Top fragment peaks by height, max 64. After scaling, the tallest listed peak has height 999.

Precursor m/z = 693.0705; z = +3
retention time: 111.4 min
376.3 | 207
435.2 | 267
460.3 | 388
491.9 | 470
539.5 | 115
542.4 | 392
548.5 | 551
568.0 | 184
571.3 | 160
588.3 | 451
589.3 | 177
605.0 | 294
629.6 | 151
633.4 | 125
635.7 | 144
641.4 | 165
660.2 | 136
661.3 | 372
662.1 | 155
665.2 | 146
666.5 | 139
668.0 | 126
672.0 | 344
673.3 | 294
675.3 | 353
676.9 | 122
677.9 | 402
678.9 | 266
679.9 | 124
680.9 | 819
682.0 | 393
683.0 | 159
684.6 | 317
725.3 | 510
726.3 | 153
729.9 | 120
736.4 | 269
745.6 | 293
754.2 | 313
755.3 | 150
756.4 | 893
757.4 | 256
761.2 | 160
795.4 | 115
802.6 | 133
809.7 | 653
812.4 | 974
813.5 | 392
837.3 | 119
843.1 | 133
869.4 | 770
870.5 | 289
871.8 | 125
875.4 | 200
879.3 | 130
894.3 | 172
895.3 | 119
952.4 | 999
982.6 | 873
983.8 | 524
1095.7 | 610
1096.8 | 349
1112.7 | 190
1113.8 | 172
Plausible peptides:
  [TMT6plex]-VAAAVDLIIK[Acetyl]SHQGLDR (prob. 0.99)
Molecular formula: C89[13C]4H158N25[15N]O27; Calculated mass: 2076.1894 Da; Error: +0.1 ppm; Intensity explained: 60%; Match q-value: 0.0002; Protein match: Fatty acid synthase (FASN, P49327); Organism: Homo sapiens; Order not shown by the fragments: I8-K10, G14-D16
Assigned peaks: {"460.3": "y4", "491.9": "b8++ or y8++", "539.5": "b9-H2O++ or y9-H2O++", "542.4": "b4", "548.5": "y9++ or b9++", "571.3": "y5-NH3", "588.3": "y5", "589.3": "y5 isotope", "605.0": "y10++", "633.4": "b10++", "641.4": "b5", "661.3": "y11++", "668.0": "b11-H2O++", "676.9": "b11++", "725.3": "y6", "726.3": "y6 isotope", "736.4": "b12-H2O++", "745.6": "b12++", "756.4": "b6", "757.4": "b6 isotope", "809.7": "b13++", "812.4": "y7", "813.5": "y7 isotope", "869.4": "b7", "870.5": "b7 isotope", "875.4": "y16++", "952.4": "b16++", "982.6": "b8 or y8", "1095.7": "b9 or y9"}

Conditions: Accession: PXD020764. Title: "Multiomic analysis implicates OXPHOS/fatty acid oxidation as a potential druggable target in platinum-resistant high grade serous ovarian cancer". organism=Homo sapiens. Experimental condition: material: cells; health: high grade serous ovarian cancer; extract: acetyl-lysine peptide enrichment (acetylome); multiplexed conditions: cell line pairs (platinum-sensitive and resistant), carboplatin 8 h, 24 h or vehicle, plus bridge channel. The enzyme used for digestion was trypsin. Setup: Orbitrap Fusion, CID. Fragment tolerance: 0.5 m/z.